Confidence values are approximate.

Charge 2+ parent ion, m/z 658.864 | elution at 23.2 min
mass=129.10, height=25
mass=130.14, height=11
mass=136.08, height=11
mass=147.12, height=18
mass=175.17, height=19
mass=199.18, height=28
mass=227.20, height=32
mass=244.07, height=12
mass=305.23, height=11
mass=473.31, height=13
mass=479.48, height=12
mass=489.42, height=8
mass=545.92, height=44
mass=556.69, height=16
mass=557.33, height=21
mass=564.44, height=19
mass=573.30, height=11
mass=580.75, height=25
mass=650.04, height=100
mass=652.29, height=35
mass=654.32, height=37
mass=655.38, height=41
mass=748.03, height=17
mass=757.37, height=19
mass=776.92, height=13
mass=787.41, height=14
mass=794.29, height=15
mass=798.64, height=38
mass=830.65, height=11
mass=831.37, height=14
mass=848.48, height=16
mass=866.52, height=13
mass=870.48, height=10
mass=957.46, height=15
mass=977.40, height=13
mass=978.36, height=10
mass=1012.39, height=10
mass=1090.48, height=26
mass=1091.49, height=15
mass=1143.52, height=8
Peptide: LILEKYHDGTK
P(correct): 99%
Monoisotopic mass: 1315.7136 Da; Intensity explained: 47%; Cleavages seen: 6 of 10; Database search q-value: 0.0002; Taxon: Mus musculus; Residues the ladder does not order: K5-Y6, H7-D8, G9-T10
Fragment assignments:
mass=129.10, height=25 <y1-H2O>
mass=130.14, height=11 <n/a>
mass=136.08, height=11 <Imm-Y>
mass=147.12, height=18 <y1>
mass=175.17, height=19 <n/a>
mass=199.18, height=28 <a2>
mass=227.20, height=32 <b2>
mass=244.07, height=12 <n/a>
mass=305.23, height=11 <y3>
mass=473.31, height=13 <n/a>
mass=479.48, height=12 <n/a>
mass=489.42, height=8 <y8++>
mass=545.92, height=44 <y9++>
mass=556.69, height=16 <n/a>
mass=557.33, height=21 <y5>
mass=564.44, height=19 <n/a>
mass=573.30, height=11 <n/a>
mass=580.75, height=25 <n/a>
mass=650.04, height=100 <precursor-H2O++>
mass=652.29, height=35 <n/a>
mass=654.32, height=37 <n/a>
mass=655.38, height=41 <n/a>
mass=748.03, height=17 <n/a>
mass=757.37, height=19 <n/a>
mass=776.92, height=13 <n/a>
mass=787.41, height=14 <n/a>
mass=794.29, height=15 <n/a>
mass=798.64, height=38 <n/a>
mass=830.65, height=11 <n/a>
mass=831.37, height=14 <y7-NH3>
mass=848.48, height=16 <y7>
mass=866.52, height=13 <n/a>
mass=870.48, height=10 <n/a>
mass=957.46, height=15 <n/a>
mass=977.40, height=13 <y8>
mass=978.36, height=10 <y8 13C>
mass=1012.39, height=10 <n/a>
mass=1090.48, height=26 <y9>
mass=1091.49, height=15 <y9 13C>
mass=1143.52, height=8 <n/a>

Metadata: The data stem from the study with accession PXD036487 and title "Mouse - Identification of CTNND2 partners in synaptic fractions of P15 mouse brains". The sample was taken from Mus musculus. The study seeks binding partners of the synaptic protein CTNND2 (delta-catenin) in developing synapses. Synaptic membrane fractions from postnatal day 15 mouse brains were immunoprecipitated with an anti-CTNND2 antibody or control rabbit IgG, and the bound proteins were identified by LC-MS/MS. Recorded for this sample: strain: Swiss; material: brain synaptic membrane fraction; time: postnatal day 15. Cleaved with trypsin. Acquired on Orbitrap Fusion with HCD. Fragment m/z values are accurate only to about 0.5.